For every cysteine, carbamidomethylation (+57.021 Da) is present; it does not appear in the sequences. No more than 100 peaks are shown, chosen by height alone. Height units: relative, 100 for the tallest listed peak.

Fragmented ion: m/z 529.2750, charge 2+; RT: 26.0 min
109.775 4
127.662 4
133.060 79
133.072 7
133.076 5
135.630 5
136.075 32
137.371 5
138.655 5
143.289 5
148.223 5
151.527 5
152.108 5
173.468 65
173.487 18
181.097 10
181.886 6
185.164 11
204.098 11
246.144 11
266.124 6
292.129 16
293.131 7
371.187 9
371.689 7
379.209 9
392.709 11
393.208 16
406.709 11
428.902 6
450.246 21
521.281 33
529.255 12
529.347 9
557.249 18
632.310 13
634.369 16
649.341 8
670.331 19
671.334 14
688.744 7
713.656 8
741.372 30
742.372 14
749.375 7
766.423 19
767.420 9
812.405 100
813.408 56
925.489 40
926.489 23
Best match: YQAGHIAAIN
ID confidence: very strong
PTMs: none
Elemental formula: C47H72N14O14
Calculated mass: 1056.5352 Da
Bonds covered: 6 of 9
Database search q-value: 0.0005
Protein match: asparagine synthase (glutamine-hydrolyzing) (asn1, B6K745)
Taxon: Schizosaccharomyces japonicus
Measured neutral mass: 1056.535 Da
Residues the ladder does not order: Y1-Q2, A3-H5
Peak assignments:
133.060: y1
136.075: imm Y
246.144: y2
266.124: int. AGH
292.129: b2
293.131: b2 iso1
371.187: b7 2+
371.689: b7 2+ iso1
379.209: int. AGHI
406.709: b8 2+
529.255: a5
557.249: b5
670.331: b6
671.334: b6 iso1
741.372: b7
742.372: b7 iso1
766.423: y8
767.420: y8 iso1
812.405: b8
813.408: b8 iso1
925.489: b9
926.489: b9 iso1

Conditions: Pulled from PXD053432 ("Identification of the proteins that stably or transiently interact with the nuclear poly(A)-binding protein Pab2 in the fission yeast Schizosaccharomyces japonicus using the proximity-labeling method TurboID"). This sample is of Schizosaccharomyces japonicus origin. The study asks which proteins stably or transiently associate with the nuclear poly(A)-binding protein Pab2 in fission yeast Schizosaccharomyces japonicus, as part of work on Pab2's role in centromeric heterochromatin. Biotinylated proteins from a strain expressing Pab2-TurboID were compared with those from the untagged parental strain. Cells lysed in RIPA buffer; biotinylated proteins captured on streptavidin beads, trypsin-digested, desalted on SOLAµ plates; label-free nanoLC-MS/MS (Easy-nLC 1200, 60-min C18 gradient) on Orbitrap Fusion; MaxQuant search. The sample: material: vegetative cells; genotype: parental strain (untagged); treatment: no bait (parental control); extract: streptavidin enrichment of biotinylated proteins. Cleavage enzyme: trypsin. How were the spectra acquired? On Orbitrap Fusion, using HCD.